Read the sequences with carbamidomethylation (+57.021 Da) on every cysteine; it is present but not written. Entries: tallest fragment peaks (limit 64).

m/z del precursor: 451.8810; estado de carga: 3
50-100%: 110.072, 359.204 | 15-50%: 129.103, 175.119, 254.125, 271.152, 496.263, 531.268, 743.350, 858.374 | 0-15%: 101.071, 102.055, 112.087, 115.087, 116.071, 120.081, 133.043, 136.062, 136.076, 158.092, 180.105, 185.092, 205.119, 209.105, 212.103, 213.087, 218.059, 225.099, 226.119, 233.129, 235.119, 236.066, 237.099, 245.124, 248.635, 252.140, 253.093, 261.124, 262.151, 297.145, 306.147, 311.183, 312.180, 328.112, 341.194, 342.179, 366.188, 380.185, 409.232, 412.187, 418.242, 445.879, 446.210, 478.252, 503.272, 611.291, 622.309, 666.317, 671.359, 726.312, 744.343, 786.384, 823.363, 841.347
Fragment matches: y(1) +R = 175.119; y(2) +S = 262.151; y(3) +P = 359.204; y(3)^2+ = 180.105; y(4) +H = 496.263; y(4)^2+ = 248.635; y(5) +D = 611.291; y(5)^2+ = 306.147; y(6) +D = 726.312; y(7) +P = 823.363; y(7)^2+ = 412.187; b(2) +NR = 271.152; b(4) +PY = 531.268; b(6) +PD = 743.350; b(7) +D = 858.374; y(1)-17 = 158.092; y(2)-17 = 245.124; y(3)-18 = 341.194; y(3)-17 = 342.179; y(4)-18 = 478.252; y(5)-18^2+ = 297.145; b(2)-17 = 254.125; b(7)-17 = 841.347; a(4) = 503.272; precursor-18^3+ = 445.879; precursor-17^3+ = 446.210; internal PS = 185.092; internal PD = 213.087; internal DH-28 = 225.099; internal PY-28 = 233.129; internal HP = 235.119; internal DH = 253.093; internal PY = 261.124; internal PDD = 328.112; H immonium = 110.072; R-17 immonium = 112.087; Y immonium = 136.076
Interpretation: NRPYPDDHPSR (confidence 0.99)
Molecular formula: C57H84N20O19; Share of listed intensity explained: 79%; From protein: Uncharacterized protein (NCU09504, U9W2T6); Position in protein: 17-27; Species: Neurospora crassa; Neutral mass: 1352.621 Da; Stretches of unproven order: N1-R2, P3-Y4

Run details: Sample source (organism): Neurospora crassa. Sample conditions: strain: FGSC 2489; genotype: wild type; medium: Vogel's salts, pre-grown on 2% sucrose; treatment: D-galacturonic acid + L-rhamnose; dose: 1 mM each; time: 2 minute. Proteins were proteolysed with trypsin. For these measurements the instrument was Q Exactive.